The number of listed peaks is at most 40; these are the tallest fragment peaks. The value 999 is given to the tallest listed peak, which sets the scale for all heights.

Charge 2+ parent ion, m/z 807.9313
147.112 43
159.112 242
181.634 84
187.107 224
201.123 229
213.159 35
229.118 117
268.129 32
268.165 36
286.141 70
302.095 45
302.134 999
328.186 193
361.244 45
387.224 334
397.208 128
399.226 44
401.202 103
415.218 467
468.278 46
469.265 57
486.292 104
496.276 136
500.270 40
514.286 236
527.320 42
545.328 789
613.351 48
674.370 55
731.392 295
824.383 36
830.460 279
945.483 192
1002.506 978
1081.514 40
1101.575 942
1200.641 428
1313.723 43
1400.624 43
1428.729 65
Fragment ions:
302.134 → b3
1002.506 → y10
1101.575 → y11
545.328 → y5
415.218 → b4
1200.641 → y12
387.224 → a4
731.392 → y7
830.460 → y8
159.112 → a2
514.286 → b5
201.123 → DI-28 internal
187.107 → b2
328.186 → VDI internal
945.483 → y9
496.276 → b5-18
397.208 → b4-18
229.118 → DI internal
486.292 → a5
286.141 → VGE internal
674.370 → y6
613.351 → b6
361.244 → y3
399.226 → PSTL internal
1313.723 → y13
147.112 → y1
527.320 → y5-18
213.159 → IV internal
268.129 → VGE-18 internal
Leading candidate: SVDIVVGDVGEPSTLK
Conf.: 99%
Mods: none
Theoretical neutral mass: 1613.8512 Da
Bonds covered: 12 of 15
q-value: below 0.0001
Order not fixed by the main ion series: S1-V2, P12-S13, T14-L15

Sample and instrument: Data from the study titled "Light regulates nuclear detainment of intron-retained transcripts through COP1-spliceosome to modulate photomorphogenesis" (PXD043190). Sample from Arabidopsis thaliana. The digest was prepared with trypsin. Tandem mass spectra were obtained on Orbitrap Fusion by means of HCD fragmentation.